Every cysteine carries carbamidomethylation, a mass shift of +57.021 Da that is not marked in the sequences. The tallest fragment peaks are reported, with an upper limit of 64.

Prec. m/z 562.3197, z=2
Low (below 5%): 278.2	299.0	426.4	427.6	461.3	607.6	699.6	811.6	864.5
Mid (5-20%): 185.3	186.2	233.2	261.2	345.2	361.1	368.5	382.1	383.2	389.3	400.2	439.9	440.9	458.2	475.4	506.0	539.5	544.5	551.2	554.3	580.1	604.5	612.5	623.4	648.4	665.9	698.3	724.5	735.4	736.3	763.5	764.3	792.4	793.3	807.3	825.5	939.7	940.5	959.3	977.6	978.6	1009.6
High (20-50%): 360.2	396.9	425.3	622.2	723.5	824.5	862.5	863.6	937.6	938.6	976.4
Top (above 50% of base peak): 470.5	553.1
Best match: IAFGLFDGRK (prob. 0.99)
Elemental formula: C53H82N14O13 | Precursor error: +5.6 ppm | Intensity explained: 31% | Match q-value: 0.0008 | Protein: Uncharacterized protein (M408DRAFT_332880, A0A0C2W4E4) | Location: 232-241 | Taxon: Serendipita vermifera | Measured neutral mass: 1122.625 Da
Explained peaks:
y3: 360.2
y6(2+): 368.5
b4: 389.3
y7(2+): 396.9
y4-NH3: 458.2
y8(2+): 470.5
y4: 475.4
y9(2+): 506.0
prec-H2O(2+): 553.1
y6: 735.4
b7: 764.3
y7: 792.4

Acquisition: The analysed material came from Serendipita vermifera MAFF 305830. Fungal material lysed in SDS buffer, proteins TCA-precipitated, denatured, reduced and trypsin-digested; peptides analysed by two-dimensional LC-MS/MS on an LTQ Orbitrap. Recorded for this sample: method: 2D LC-MS/MS, LTQ Orbitrap. The proteins underwent trypsin digestion. The fragment scans are low resolution (about ±0.5 m/z).